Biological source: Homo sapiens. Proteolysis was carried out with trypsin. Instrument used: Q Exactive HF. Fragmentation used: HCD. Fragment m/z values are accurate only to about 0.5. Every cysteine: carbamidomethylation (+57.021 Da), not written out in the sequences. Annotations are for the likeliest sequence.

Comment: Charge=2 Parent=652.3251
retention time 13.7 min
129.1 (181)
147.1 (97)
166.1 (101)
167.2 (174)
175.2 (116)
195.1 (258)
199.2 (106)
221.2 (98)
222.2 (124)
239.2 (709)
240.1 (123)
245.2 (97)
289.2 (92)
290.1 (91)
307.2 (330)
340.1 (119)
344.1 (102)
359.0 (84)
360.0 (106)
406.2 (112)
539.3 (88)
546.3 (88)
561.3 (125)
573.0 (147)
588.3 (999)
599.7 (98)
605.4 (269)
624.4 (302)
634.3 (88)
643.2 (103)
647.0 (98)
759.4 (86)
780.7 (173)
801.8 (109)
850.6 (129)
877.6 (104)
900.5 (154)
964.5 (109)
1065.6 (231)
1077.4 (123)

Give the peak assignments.
y1 147.1 | y2 307.2 | y3 406.2 | y8 964.5 | y9 1065.6 | b2 239.2 | b3 340.1 | y1-H2O 129.1 | y2-H2O 289.2 | b2-H2O 221.2 | p-H2O++ 643.2

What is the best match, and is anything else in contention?
#1 THTGEKPFVCK (confidence 99%)